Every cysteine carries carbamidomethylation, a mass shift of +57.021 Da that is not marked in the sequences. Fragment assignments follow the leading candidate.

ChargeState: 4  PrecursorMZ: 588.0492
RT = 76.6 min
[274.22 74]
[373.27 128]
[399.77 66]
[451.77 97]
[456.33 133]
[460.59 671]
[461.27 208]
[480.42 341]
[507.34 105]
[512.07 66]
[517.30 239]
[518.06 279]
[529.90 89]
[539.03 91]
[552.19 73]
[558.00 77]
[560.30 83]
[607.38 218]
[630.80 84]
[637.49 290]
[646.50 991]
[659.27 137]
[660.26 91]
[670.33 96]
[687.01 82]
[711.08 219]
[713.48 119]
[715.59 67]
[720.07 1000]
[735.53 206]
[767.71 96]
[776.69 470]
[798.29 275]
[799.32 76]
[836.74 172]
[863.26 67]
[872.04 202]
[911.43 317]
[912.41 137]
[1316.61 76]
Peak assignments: y2+ = 274.22, y3+ = 373.27, b6++ = 399.77, b7++ = 456.33, y13+++ = 480.42, b4+ = 507.34, y10++ = 517.30, b8++ = 529.90, y5+ = 607.38, y12-H2O++ = 637.49, y12++ = 646.50, b10++ = 659.27, b5+ = 670.33, y13-H2O++ = 711.08, b11++ = 715.59, y13++ = 720.07, y7+ = 735.53, y14-H2O++ = 767.71, y14++ = 776.69, b6+ = 798.29, b6+ 13C = 799.32, b14++ = 836.74, b15++ = 872.04, b7+ = 911.43, b7+ 13C = 912.41, b10+ = 1316.61
Candidate sequences:
1. FTEEYQLFEELGKGAFSVVR - 99%
Modifications: none; Elemental formula: C109H161N25O33; Share of listed intensity explained: 75%; Backbone bonds with an ion: 12 of 19; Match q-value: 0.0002; Order not fixed by the main ion series: F1-E4, G12-K13, F16-S17, V19-R20

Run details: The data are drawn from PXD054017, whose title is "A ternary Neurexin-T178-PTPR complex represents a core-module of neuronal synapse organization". Species listed for the study: Mus musculus and Rattus norvegicus. Conditions of this sample: material: brain membrane fraction; treatment: affinity purification with anti-GBRG2; method: Orbitrap Elite, CID top10. Peptides were produced with trypsin as the protease. Fragments were measured at unit resolution, so match them within 0.5 m/z.